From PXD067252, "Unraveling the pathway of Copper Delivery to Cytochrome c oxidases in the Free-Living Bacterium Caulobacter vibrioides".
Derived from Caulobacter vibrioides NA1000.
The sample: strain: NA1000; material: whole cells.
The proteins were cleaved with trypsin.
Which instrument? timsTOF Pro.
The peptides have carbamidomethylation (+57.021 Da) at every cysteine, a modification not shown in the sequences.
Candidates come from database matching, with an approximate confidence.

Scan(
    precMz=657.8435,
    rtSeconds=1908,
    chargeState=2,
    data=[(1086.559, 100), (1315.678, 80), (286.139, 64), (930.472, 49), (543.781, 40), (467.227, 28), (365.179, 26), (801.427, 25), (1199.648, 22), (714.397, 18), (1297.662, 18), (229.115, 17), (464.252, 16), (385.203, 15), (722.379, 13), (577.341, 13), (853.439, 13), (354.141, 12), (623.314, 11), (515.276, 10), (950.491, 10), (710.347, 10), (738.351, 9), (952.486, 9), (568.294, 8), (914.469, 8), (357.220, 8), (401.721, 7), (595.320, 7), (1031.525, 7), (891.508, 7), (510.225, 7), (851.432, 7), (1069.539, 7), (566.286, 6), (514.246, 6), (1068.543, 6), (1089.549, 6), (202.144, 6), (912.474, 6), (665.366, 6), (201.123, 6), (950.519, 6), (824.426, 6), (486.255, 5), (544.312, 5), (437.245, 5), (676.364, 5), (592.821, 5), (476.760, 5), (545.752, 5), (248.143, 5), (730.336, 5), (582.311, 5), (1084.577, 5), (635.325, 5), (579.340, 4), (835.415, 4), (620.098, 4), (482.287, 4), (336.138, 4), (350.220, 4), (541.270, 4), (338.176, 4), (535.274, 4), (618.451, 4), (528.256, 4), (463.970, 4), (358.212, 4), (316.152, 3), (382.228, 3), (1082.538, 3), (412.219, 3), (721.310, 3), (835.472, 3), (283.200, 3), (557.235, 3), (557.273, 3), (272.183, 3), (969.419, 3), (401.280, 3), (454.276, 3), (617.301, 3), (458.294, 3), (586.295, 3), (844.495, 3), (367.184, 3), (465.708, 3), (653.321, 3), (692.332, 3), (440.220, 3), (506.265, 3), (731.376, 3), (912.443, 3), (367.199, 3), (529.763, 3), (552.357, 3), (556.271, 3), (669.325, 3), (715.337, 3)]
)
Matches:
1. DLGVESHLVMSK | 0.99
PTMs: none
Formula: C56H95N15O19S
Mass error: +5.7 ppm
Intensity explained: 57%
Taxon: Caulobacter vibrioides
Neutral mass: 1313.672 Da
Residues whose order the peaks leave open: S11-K12
Ion assignments: {"y3 +MSK": 365.179, "y4 +V": 464.252, "y5 +L": 577.341, "y6 +H": 714.397, "y7 +S": 801.427, "y8 +E": 930.472, "y9++ +V": 515.276, "y10 +G": 1086.559, "y10++": 543.781, "y11 +L": 1199.648, "b2 +DL": 229.115, "b3 +G": 286.139, "b4 +V": 385.203, "b5 +E": 514.246, "b7 +SH": 738.351, "b8 +L": 851.432, "b9 +V": 950.491, "b10++ +M": 541.270, "y8-H2O": 912.474, "y9-H2O++": 506.265, "y10-H2O": 1068.543, "y10-NH3": 1069.539, "y10-NH3++": 535.274, "b4-H2O": 367.199, "a2": 201.123, "a5": 486.255, "a7": 710.347, "internal-VES": 316.152, "internal-HLV": 350.220, "internal-ESH": 354.141, "internal-ESHL": 467.227}